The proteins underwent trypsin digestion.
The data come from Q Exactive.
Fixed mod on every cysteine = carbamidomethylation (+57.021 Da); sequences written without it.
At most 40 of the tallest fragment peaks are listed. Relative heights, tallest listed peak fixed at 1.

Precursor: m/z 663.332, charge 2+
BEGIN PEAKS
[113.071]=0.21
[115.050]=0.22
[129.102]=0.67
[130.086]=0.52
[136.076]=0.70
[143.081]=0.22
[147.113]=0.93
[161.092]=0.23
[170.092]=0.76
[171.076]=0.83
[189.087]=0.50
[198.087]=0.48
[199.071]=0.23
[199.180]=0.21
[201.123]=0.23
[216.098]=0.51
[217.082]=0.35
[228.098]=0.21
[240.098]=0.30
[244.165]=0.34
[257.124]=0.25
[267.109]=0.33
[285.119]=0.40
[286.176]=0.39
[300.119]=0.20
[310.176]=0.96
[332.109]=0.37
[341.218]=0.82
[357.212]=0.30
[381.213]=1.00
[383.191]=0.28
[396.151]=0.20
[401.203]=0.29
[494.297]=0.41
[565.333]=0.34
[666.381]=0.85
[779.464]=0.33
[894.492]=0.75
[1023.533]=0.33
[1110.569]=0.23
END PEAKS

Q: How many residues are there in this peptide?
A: Residues: 13.

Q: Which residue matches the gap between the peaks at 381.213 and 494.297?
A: Delta = 113.084; match: leucine or isoleucine (L/I) (residue mass 113.084).

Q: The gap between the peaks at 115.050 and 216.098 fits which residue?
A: Observed difference: 101.048. Matching residue: threonine (T). Residue mass: 101.048.

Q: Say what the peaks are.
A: [(147.113, "y1 +K"), (310.176, "y2 +Y"), (381.213, "y3 +A"), (494.297, "y4 +L"), (565.333, "y5 +A"), (666.381, "y6 +T"), (779.464, "y7 +I"), (894.492, "y8 +D"), (1023.533, "y9 +E"), (1110.569, "y10 +S"), (115.050, "b2 +GG"), (216.098, "b3 +T"), (129.102, "y1-18"), (130.086, "y1-17"), (198.087, "b3-18"), (285.119, "b4-18"), (161.092, "TS-28 internal"), (171.076, "TS-18 internal"), (189.087, "TS internal"), (199.071, "SE-18 internal"), (217.082, "SE internal"), (286.176, "ITA internal"), (332.109, "SED internal"), (357.212, "TALA internal"), (401.203, "DITA internal"), (136.076, "imm. Y")]

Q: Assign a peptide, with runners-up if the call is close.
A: GGTSEDITALAYK
Match confidence: very strong, 99%

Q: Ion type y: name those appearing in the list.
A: y1, y2, y3, y4, y5, y6, y7, y8, y9 and y10.